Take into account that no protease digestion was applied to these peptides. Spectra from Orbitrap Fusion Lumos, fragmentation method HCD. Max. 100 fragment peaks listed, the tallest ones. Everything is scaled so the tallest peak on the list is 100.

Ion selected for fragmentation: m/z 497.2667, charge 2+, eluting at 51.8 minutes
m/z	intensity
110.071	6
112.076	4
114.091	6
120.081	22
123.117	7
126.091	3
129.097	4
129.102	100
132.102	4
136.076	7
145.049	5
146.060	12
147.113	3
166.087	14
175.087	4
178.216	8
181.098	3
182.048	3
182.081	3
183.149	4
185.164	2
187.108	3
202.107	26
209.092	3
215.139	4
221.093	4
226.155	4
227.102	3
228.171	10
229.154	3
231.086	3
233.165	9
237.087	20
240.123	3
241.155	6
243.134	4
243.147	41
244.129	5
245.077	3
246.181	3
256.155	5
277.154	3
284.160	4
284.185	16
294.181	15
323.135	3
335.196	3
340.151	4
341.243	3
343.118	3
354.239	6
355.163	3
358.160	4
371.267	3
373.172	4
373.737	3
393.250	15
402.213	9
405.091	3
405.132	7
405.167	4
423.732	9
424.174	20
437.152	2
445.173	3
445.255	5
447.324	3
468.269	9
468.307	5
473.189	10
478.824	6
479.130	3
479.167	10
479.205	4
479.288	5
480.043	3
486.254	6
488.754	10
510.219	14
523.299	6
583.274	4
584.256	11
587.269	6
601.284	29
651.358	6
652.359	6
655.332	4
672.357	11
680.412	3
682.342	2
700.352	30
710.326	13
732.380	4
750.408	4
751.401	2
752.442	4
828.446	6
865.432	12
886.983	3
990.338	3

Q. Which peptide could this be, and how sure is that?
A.
- KDEIDVKF, secure

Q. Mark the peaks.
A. F immonium = 120.081, y_1 = 166.087, b_2-NH3 = 227.102, b_2 = 244.129, y_2-NH3 = 277.154, y_2 = 294.181, int(DEI-H2O) = 340.151, b_3-H2O = 355.163, int(DEI) = 358.160, b_3 = 373.172, y_3 = 393.250, int(DEID) = 473.189, b_4 = 486.254, parent-NH3 2+ = 488.754, b_5-H2O = 583.274, b_5-NH3 = 584.256, b_5 = 601.284, a_6 = 672.357, b_6-H2O = 682.342, b_6 = 700.352, y_6 = 750.408, b_7 = 828.446, y_7 = 865.432

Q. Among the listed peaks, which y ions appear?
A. y1, y2, y3, y6 and y7.

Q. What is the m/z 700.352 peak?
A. Peak m/z 700.352 -> b_6: the first 6 residues (KDEIDV), charge 1+.